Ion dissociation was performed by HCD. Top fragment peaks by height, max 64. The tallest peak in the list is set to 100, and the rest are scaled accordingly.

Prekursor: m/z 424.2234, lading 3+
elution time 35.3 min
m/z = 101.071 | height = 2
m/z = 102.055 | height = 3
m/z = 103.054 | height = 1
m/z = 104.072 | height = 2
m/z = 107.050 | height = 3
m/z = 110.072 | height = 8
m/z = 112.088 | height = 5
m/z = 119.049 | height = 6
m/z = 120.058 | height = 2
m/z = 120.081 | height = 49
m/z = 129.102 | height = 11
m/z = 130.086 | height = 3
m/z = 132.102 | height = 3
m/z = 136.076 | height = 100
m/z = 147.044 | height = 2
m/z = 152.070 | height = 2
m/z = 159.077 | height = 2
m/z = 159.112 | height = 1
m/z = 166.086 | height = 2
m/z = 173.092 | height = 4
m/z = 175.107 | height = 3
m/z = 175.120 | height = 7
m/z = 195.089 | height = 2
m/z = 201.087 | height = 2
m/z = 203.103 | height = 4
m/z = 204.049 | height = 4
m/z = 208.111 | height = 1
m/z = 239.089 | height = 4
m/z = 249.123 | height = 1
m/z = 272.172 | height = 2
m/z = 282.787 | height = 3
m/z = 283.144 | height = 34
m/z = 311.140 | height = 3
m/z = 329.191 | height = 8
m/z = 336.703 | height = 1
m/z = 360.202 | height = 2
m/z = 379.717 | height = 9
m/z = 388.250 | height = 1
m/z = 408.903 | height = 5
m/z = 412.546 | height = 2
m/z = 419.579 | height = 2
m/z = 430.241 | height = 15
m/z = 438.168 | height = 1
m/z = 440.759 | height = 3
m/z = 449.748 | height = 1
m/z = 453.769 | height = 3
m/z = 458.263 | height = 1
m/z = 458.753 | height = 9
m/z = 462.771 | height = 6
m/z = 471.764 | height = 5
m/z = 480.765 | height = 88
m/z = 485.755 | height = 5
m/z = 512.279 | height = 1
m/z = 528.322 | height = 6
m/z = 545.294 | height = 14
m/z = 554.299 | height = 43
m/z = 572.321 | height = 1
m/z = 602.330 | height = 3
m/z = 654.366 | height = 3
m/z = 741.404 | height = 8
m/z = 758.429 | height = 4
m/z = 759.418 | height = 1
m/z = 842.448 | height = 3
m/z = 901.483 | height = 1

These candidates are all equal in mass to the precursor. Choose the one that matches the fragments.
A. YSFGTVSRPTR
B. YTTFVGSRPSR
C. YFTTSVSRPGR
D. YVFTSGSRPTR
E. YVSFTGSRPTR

YFTTSVSRPGR, choice C. Matched b and y ions: 2 for A, 5 for B, 9 for C, 2 for D and 2 for E.

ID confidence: secure
Peaks accounted for:
175.120 y1
329.191 y3
572.321 y5
758.429 y7
379.717 y7++
430.241 y8++
480.765 y9++
554.299 y10++
311.140 b2
654.366 y6-NH3
741.404 y7-NH3
842.448 y8-NH3
471.764 y9-H2O++
545.294 y10-H2O++
283.144 a2
175.107 internal TT-CO
203.103 internal TT
249.123 internal FT
112.088 imm R-NH3
120.081 imm F
136.076 imm Y